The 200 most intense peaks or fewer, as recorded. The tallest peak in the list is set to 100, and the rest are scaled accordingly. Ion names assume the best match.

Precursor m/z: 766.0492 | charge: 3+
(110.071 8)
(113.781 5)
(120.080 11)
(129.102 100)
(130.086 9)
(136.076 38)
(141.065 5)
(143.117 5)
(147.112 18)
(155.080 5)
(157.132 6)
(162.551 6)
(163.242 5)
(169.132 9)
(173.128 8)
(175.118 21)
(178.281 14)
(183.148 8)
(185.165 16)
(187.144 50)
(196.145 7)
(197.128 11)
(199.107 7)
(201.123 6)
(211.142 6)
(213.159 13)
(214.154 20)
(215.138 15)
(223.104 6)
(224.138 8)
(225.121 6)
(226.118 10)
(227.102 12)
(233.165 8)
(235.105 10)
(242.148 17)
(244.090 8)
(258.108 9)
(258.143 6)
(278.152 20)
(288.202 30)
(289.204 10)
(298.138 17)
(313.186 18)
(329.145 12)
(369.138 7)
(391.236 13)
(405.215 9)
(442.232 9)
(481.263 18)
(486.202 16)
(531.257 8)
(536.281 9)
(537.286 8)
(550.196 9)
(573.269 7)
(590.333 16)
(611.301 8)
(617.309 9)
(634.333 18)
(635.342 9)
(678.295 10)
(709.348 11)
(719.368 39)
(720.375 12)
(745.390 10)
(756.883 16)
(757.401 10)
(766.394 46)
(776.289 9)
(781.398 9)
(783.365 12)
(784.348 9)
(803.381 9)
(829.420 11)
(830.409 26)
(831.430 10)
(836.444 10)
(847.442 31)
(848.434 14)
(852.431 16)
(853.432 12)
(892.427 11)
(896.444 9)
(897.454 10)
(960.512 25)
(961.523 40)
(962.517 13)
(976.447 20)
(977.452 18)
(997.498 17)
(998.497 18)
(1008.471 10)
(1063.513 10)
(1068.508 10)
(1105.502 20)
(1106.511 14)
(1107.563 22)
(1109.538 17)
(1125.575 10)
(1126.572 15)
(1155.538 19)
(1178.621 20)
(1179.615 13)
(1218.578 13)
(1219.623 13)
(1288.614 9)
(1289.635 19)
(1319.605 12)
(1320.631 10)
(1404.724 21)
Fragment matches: 147.112: y1 +K, 278.152: y2 +M, 391.236: y3 +I, 590.333: y5 +AQ, 719.368: y6 +E, 847.442: y7 +Q, 960.512: y8 +L, 1107.563: y9 +F, 1178.621: y10 +A, 1404.724: y12 +PE, 215.138: b2 +TL, 745.390: b7, 892.427: b8 +M[+15.9949], 129.102: y1-H2O, 130.086: y1-NH3, 829.420: y7-H2O, 830.409: y7-NH3, 1289.635: y11-H2O, 197.128: b2-H2O, 1319.605: b12-NH3, 187.144: a2, 298.138: internal-PEA, 313.186: internal-AQI, 329.145: internal-QEA, 550.196: internal-PGTM[+15.9949]M[+15.9949], 120.080: F immonium, 720.375: y6 13C, 1179.615: y10 13C
Possible identities:
- TLKPGTM[+15.9949]M[+15.9949]PEAFLQEAQIMK (confidence 99%)
Chemical formula: C100H166N24O31S3 | Explained intensity: 37% | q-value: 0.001 | Organism: Mus musculus | Observed mass: 2295.126 Da | Stretches of unproven order: T1-L2, K3-M7, P9-E10, A16-Q17

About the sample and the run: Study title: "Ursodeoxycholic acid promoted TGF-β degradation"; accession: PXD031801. Sample source (organism): Mus musculus. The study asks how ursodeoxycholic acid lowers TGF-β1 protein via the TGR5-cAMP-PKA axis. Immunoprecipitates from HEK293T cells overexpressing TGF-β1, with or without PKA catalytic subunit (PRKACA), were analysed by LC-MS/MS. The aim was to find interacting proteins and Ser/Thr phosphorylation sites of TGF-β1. Proteolysis: trypsin. Acquisition: HCD on Orbitrap Fusion Lumos.